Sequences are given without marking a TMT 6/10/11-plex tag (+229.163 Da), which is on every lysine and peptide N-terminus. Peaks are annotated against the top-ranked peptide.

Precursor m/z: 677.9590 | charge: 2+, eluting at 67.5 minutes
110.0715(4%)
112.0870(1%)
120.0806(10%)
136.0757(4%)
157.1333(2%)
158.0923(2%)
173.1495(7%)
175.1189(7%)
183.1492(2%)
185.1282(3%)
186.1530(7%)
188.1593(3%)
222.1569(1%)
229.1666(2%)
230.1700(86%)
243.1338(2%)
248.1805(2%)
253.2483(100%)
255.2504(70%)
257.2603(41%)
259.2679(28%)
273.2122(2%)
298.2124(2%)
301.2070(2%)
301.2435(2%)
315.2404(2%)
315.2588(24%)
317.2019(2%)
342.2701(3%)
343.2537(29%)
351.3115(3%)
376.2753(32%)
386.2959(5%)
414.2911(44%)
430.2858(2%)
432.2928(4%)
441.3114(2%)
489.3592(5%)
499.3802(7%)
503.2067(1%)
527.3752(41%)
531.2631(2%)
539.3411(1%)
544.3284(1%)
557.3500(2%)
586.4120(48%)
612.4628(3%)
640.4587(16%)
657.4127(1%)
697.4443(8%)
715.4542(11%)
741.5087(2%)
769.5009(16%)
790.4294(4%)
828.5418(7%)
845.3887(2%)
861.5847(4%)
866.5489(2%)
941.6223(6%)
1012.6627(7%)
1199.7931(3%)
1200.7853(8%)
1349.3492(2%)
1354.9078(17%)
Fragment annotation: 157.1333 = internal AL-CO, 185.1282 = internal AL, 230.1700 = whole tag, 243.1338 = internal IE, 298.2124 = internal ALI, 315.2588 = a1, 343.2537 = b1, 376.2753 = y1, 386.2959 = a2, 414.2911 = b2, 489.3592 = y2, 499.3802 = a3, 527.3752 = b3, 586.4120 = y3, 612.4628 = a4, 640.4587 = b4, 697.4443 = y4-H2O, 715.4542 = y4, 741.5087 = a5, 769.5009 = b5, 828.5418 = y5, 866.5489 = b6, 941.6223 = y6, 1012.6627 = y7, 1354.9078 = precursor
Proposed sequence: IALIEPLK
Probability: 0.99
Elemental formula: C59[13C]8H117N11[15N]2O15
Monoisotopic mass: 1353.9001 Da
Mass error: +2.5 ppm
Intensity explained: 55%
Bond coverage: 7 of 7
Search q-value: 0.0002
Protein match: Cullin-associated NEDD8-dissociated protein 1 (KIW84_040019, A0A9D4X8W1)
Location: 957-964
Protein's organism: Pisum sativum
Stretches of unproven order: none

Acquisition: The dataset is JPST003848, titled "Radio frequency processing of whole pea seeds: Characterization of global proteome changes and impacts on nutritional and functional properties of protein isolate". Organism: Lathyrus oleraceus subsp. oleraceus. Experimental condition: material: seed protein isolate. Digest: trypsin. Measured on Q Exactive.